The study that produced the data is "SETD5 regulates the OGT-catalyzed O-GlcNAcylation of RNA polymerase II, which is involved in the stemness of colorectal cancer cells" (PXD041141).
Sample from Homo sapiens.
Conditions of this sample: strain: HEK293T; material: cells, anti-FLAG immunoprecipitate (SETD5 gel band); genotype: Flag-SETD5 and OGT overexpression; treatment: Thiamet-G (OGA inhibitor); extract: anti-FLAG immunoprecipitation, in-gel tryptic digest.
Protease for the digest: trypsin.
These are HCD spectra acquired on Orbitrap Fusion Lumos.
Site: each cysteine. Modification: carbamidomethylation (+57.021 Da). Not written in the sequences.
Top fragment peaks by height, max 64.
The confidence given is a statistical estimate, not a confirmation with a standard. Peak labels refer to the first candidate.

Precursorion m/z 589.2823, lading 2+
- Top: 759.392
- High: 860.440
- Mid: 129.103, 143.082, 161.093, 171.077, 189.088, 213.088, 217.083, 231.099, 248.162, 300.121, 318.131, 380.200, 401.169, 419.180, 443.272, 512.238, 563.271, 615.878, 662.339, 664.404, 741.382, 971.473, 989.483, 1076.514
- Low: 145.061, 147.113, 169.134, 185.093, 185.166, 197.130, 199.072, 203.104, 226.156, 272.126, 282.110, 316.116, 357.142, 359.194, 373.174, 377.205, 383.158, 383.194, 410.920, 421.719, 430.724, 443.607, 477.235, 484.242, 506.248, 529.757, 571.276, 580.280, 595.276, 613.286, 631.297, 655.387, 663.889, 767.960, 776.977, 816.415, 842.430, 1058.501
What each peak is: 147.113 y(1), 248.162 y(2), 377.205 y(3), 506.248 y(4), 563.271 y(5), 662.339 y(6), 759.392 y(7), 380.200 y(7)²⁺, 860.440 y(8), 430.724 y(8)²⁺, 989.483 y(9), 1076.514 y(10), 189.088 b(2), 318.131 b(3), 419.180 b(4), 129.103 y(1)-H2O, 359.194 y(3)-H2O, 741.382 y(7)-H2O, 842.430 y(8)-H2O, 421.719 y(8)-H2O²⁺, 971.473 y(9)-H2O, 1058.501 y(10)-H2O, 529.757 y(10)-H2O²⁺, 171.077 b(2)-H2O, 300.121 b(3)-H2O, 401.169 b(4)-H2O, 161.093 a(2), 580.280 p-H2O²⁺, 169.134 PV-CO internal, 197.130 PV internal, 199.072 SE-H2O internal, 203.104 ET-CO internal, 213.088 ET-H2O internal, 217.083 SE internal, 231.099 ET internal, 316.116 GEE internal, 383.194 PVGE internal, 512.238 PVGEE internal, 613.286 PVGEET internal
ID: TSETPVGEETK - 99%
Mods: none; Molecular formula: C48H80N12O22; Calculated monoisotopic mass: 1176.5510 Da; Precursor error: -0.8 ppm; Matched intensity: 84%; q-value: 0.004; Protein match: Histone-lysine N-methyltransferase SETD5 (SETD5, Q9C0A6); Protein's organism: Homo sapiens; Measured neutral mass: 1176.550 Da; Specificity: one end was not made by the enzyme; Stretches of unproven order: none